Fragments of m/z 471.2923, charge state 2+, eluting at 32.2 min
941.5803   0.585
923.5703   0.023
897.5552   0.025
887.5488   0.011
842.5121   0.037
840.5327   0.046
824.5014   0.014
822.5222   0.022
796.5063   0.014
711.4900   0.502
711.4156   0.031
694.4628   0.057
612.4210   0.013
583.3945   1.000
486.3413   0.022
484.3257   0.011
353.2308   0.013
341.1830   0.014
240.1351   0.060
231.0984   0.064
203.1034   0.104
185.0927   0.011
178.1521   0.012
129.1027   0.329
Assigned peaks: {"y4": 486.3413, "y5 +P": 583.3945, "y6 +K": 711.4900, "y7 +E": 840.5327, "b2 +TE": 231.0984, "b6": 711.4156, "b7 +I": 824.5014, "y6-17": 694.4628, "y7-18": 822.5222, "b3-18": 341.1830, "a2": 203.1034, "a7": 796.5063, "p": 941.5803, "int. PVR": 353.2308}
Peptide call: TEKPVRIV (almost certain, 99%)
Modified residues: none
Elemental formula: C42H76N12O12
Share of listed intensity explained: 82%
Bonds covered: 6 of 7
Observed mass: 940.570 Da

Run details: Derived from Homo sapiens. Immunopeptidomics of the human ECN90 beta-cell line, resting or exposed to interferon-alpha, to see how the cytokine changes the HLA class I peptide repertoire. Only interferon-alpha-treated runs are present in this subset, with biological replicates split into odd and even HPLC fractions. Which protease was used? None; the peptides were measured undigested. Measured on Q Exactive HF.